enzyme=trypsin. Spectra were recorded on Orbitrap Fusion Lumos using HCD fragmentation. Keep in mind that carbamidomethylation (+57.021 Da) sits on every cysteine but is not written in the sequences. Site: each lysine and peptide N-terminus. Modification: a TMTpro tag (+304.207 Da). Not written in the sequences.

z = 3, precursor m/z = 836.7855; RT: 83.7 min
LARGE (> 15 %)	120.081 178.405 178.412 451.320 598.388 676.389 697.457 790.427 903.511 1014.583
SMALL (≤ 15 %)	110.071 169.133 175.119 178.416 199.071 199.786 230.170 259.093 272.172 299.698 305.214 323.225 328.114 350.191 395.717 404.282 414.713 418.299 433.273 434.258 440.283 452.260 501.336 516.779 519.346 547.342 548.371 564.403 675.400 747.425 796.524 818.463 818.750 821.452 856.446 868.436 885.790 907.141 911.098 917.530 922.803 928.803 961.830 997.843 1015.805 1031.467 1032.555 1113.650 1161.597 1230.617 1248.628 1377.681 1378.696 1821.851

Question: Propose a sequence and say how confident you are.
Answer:
- EIQDLEESFVPVAAPLGHPR - confident

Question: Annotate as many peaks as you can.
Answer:
- H immonium, 110.071
- F immonium, 120.081
- y(1)+, 175.119
- y(2)+, 272.172
- cleaved tag, 305.214
- b(1)+, 434.258
- a(2)+, 519.346
- b(2)+, 547.342
- b(3)+, 675.400
- y(6)+, 676.389
- y(7)+, 747.425
- b(4)+, 790.427
- y(8)+, 818.463
- b(5)+, 903.511
- y(9)+, 917.530
- y(10)+, 1014.583
- b(6)+, 1032.555
- y(11)+, 1113.650
- b(7)+, 1161.597
- b(8)-H2O+, 1230.617
- b(8)+, 1248.628
- b(9)-H2O+, 1377.681
- b(9)-H2O+ isotope, 1378.696

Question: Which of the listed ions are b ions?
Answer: b1, b2, b3, b4, b5, b6, b7 and b8.

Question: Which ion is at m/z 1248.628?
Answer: What appears at m/z 1248.628 is b(8)+, namely the first 8 residues (EIQDLEES), charge 1+.

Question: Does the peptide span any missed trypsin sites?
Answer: There are none.